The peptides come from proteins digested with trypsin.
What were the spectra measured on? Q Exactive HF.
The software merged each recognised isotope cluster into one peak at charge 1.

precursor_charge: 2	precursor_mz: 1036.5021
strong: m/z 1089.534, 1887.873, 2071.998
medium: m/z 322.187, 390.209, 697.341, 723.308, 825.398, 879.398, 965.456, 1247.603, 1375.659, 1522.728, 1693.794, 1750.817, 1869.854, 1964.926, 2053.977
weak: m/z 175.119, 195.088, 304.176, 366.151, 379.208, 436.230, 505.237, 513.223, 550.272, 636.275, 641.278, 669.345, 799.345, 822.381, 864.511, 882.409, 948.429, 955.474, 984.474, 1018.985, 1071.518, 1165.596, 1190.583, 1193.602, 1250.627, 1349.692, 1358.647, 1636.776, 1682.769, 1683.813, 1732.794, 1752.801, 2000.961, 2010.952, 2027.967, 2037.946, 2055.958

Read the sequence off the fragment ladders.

Precursor record: m/z 1036.5021 | charge 2+ | neutral mass 2070.990 Da.

The y-ion series, read from the C-terminus, with a start of 19.018 (water plus a proton):
y1 175.119: +156.101 = R
y3 390.209: +215.090 = tentatively N + T, or Q + S, order unknown
y4 505.237: +115.028 = D
y5 636.275: +131.038 = M
y6 723.308: +87.033 = S
y7 822.381: +99.073 = V
y8 879.398: +57.017 = G
y10 1089.534: +210.136 = tentatively L/I + P, order unknown
y11 1190.583: +101.049 = T
y12 1247.603: +57.020 = G
y13 1375.659: +128.056 = Q
y14 1522.728: +147.069 = F
y15 1636.776: +114.048 = N
y16 1693.794: +57.018 = G
y17 1750.817: +57.023 = G
y18 1887.873: +137.056 = H
y19 2000.961: +113.088 = L/I
Delta mass, final y ion to intact peptide (MH+): 71.04 = A

The b-ion series, read from the N-terminus, with a start of 1.007 (one proton):
b? 322.187: +321.180 = unidentified residues
b? 379.208: +57.021 = G
b? 436.230: +57.022 = G
b? 550.272: +114.042 = N
b? 697.341: +147.069 = F
b? 825.398: +128.057 = Q
b? 1193.602: +368.204 = unidentified residues
b? 1250.627: +57.025 = G
b? 1349.692: +99.065 = V

What the steps support is ALHGGNFQGT<210.136>GVSMD<215.090>R; they leave the rest open. Mass does not tell L from I, so L stands for either.

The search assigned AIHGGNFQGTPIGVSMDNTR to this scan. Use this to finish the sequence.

The gap of 210.136 is PI, calculated 210.137.
The gap of 215.090 is NT, calculated 215.091.
Whole peptide: calculated 2070.991 Da, measured 2070.990.

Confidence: very high, 98%
Identified fragments: y1 (175.12) | int HG (195.09) | b3-18 (304.18) | b3 (322.19) | int HGGN (366.15) | b4 (379.21) | y3 (390.21) | b5 (436.23) | y4 (505.24) | b6 (550.27) | y5 (636.28) | a7 (669.35) | b7 (697.34) | y6 (723.31) | y7 (822.38) | b8 (825.40) | y8 (879.40) | b10-18 (965.46) | y10-18 (1071.52) | y10 (1089.53) | y11 (1190.58) | b12 (1193.60) | y12 (1247.60) | b13 (1250.63) | b14 (1349.69) | y13-17 (1358.65) | y13 (1375.66) | y14 (1522.73) | y15 (1636.78) | y16 (1693.79) | y17-18 (1732.79) | y17 (1750.82) | y18-18 (1869.85) | y18 (1887.87) | y19 (2000.96) | prec (2072.00)